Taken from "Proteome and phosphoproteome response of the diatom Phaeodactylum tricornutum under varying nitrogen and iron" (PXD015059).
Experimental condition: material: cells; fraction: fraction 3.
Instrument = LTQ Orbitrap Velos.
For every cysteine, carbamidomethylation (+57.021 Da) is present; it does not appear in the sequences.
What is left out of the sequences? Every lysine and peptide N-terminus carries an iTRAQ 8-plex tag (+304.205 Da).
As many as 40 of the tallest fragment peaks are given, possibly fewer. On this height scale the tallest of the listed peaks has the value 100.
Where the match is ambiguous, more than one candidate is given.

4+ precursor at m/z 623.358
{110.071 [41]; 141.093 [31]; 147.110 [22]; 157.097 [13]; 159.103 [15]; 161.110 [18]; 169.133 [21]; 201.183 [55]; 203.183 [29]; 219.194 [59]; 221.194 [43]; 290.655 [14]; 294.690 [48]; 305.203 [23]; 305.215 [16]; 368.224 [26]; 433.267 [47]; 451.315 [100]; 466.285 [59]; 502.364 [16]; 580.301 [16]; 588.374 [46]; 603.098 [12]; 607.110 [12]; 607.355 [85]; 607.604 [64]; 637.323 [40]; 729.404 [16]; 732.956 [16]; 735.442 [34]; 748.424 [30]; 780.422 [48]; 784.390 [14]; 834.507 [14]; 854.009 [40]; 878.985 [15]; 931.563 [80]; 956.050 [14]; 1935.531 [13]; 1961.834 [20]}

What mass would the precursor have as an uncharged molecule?
The neutral mass is 2489.403 Da, from (m/z − 1.00728) × 4.

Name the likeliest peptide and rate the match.
QM[Oxidation]GFGGQTKPVFHK
Conf.: confident
Could also be: none

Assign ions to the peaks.
imm. H: 110.071
y2²⁺: 294.690
intact tag: 305.215
y3²⁺: 368.224
b1: 433.267
y1: 451.315
y5²⁺: 466.285
b2: 580.301
y2: 588.374
p-CH4SO⁴⁺: 607.355
p-CH4SO⁴⁺ M+1: 607.604
b3: 637.323
y7²⁺: 732.956
y3: 735.442
b9²⁺: 780.422
b4: 784.390
y4: 834.507
y10²⁺: 854.009
y5: 931.563
y12²⁺: 956.050

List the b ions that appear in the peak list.
b1, b2, b3, b4 and b9.

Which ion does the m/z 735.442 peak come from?
At m/z 735.442 the ion is y3, which denotes the last 3 residues (FHK), charge 1+.

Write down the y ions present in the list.
y1, y2, y3, y4, y5, y7, y10 and y12.